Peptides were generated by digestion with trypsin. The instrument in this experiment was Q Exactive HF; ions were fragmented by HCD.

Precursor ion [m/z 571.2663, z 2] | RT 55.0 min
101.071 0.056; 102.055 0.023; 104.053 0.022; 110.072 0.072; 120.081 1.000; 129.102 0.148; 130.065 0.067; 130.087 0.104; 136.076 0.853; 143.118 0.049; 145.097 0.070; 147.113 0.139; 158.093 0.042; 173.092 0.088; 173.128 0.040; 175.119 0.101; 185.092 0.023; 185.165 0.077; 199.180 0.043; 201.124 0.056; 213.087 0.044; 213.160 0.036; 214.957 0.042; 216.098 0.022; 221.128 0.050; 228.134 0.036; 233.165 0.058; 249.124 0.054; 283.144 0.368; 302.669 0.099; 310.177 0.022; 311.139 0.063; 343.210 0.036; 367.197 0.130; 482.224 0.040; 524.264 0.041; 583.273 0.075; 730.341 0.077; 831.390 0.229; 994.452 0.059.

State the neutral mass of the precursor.
Subtract 1.00728 from the m/z and multiply the result by 2: 1140.518 Da.

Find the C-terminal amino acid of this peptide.
Lysine [K].

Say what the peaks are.
147.113 [y1]; 310.177 [y2]; 367.197 [y3]; 482.224 [y4]; 583.273 [y5]; 730.341 [y6]; 831.390 [y7]; 994.452 [y8]; 311.139 [b2]; 129.102 [y1-H2O]; 130.087 [y1-NH3]; 283.144 [a2]; 221.128 [internal TF-CO]; 249.124 [internal TF]; 120.081 [imm(F)]; 136.076 [imm(Y)]

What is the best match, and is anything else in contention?
FYTFTDGYK - very strong, 99%

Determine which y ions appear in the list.
y1, y2, y3, y4, y5, y6, y7 and y8.

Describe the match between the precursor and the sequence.
Compared with the calculated m/z (571.2637), the error amounts to +4.6 ppm.

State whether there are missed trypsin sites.
There are none.